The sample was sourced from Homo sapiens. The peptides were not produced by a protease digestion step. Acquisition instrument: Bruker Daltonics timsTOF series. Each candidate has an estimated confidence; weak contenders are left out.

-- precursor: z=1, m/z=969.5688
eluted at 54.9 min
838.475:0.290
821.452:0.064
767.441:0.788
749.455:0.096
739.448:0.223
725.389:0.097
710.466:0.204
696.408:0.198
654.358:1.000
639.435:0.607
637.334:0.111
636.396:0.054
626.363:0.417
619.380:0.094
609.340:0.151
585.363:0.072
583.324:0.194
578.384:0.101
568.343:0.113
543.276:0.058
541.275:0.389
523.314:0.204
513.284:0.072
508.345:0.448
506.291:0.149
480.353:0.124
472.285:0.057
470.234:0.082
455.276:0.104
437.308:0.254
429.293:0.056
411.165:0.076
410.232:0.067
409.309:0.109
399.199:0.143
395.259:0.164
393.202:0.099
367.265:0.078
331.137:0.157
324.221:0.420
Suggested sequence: MQAPLLIAL, firm, 99%
Calculated mass: 968.5729 Da
Backbone bonds with an ion: 6 of 8
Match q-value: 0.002
Protein: Ganglioside GM2 activator (GM2A, P17900)
Location: 5-13
Measured neutral mass: 968.562 Da
Order not fixed by the main ion series: M1-Q2, P4-L5
Fragment matches:
* 654.358 = b6
* 767.441 = b7
* 639.435 = y6
* 508.345 = internal-PLLIA
* 324.221 = internal-PLL
* 626.363 = a6
* 541.275 = b5
* 838.475 = b8
* 437.308 = internal-PLLI
* 739.448 = a7
* 710.466 = y7
* 395.259 = internal-APLL
* 331.137 = b3
* 637.334 = b6-NH3
* 411.165 = b4-NH3
* 513.284 = a5
* 410.232 = internal-QAPL
* 821.452 = b8-NH3
* 429.293 = y4